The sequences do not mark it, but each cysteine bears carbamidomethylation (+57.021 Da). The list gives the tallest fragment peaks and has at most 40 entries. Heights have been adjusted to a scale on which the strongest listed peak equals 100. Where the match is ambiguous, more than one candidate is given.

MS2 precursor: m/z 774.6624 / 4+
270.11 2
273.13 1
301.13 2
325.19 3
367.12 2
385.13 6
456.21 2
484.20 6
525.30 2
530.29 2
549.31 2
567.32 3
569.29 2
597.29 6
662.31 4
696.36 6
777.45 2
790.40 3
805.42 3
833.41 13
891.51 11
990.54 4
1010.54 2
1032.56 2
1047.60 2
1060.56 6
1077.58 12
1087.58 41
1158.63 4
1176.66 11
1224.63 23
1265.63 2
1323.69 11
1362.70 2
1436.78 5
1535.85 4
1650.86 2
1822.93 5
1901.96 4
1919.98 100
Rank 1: HKVTTPINWVPGDDVIVHPSIKGEEATR
Est. probability: 0.99
Theoretical neutral mass: 3094.6200 Da | Mass error: +0.2 ppm | Protein's organism: Sordaria macrospora | Precursor neutral mass: 3094.620 Da
Fragment ions: y6+ at 662.31, y7+ at 790.40, y9+ at 990.54, y10+ at 1087.58, y11+ at 1224.63, y12+ at 1323.69, y13+ at 1436.78, y14+ at 1535.85, y15+ at 1650.86, y17+ at 1822.93, y18+ at 1919.98, b5+ at 567.32, b7+ at 777.45, b8+ at 891.51, b9+ at 1077.58, b10+ at 1176.66, y18-H2O+ at 1901.96, b5-H2O+ at 549.31, b9-NH3+ at 1060.56, b9-H2O++ at 530.29, b10-H2O+ at 1158.63, internal PGD at 270.11, internal NW-CO at 273.13, internal NW at 301.13, internal PIN at 325.19, internal PGDD at 385.13, internal PGDDV at 484.20, internal PGDDVI at 597.29

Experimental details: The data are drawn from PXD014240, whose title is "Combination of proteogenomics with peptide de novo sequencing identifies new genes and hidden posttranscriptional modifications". Source species: Sordaria macrospora. Recorded for this sample: strain: R19027 (wild type); genotype: wild type; genome: PRJNA391581; material: mycelium; time: 7 days; medium: BMM liquid medium; method: trypsin digestion, pH 8. Protein cleavage by trypsin.